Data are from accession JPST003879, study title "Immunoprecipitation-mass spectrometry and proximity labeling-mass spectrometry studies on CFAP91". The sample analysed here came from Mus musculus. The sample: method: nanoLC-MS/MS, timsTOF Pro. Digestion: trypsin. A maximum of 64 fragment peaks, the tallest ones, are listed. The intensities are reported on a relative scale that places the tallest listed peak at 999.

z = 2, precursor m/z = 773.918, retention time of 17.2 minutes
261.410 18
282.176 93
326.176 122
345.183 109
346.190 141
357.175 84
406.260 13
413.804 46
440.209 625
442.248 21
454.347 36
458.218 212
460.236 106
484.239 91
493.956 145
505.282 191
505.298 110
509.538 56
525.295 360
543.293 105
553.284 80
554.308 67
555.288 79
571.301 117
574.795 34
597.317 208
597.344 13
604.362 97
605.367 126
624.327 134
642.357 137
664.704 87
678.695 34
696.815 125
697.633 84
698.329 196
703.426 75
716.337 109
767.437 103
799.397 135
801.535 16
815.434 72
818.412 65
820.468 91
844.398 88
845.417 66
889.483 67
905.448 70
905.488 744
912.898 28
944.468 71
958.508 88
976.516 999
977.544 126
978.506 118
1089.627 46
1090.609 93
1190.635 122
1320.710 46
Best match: [Carbamidomethyl]-GLETIASDVVSLASK
Probability correct: 0.65
Lower-ranked matches: none close
Peak assignments: y10 (976.52), y9 (905.49), b4-18 (440.21), b4 (458.22), b6 (642.36), b6-18 (624.33), y12 (1190.64), b5 (571.30), y5 (505.30), y6 (604.36), b8 (844.40), y10-18 (958.51), b3 (357.18), b5-18 (553.28), y7 (703.43), y11 (1089.63)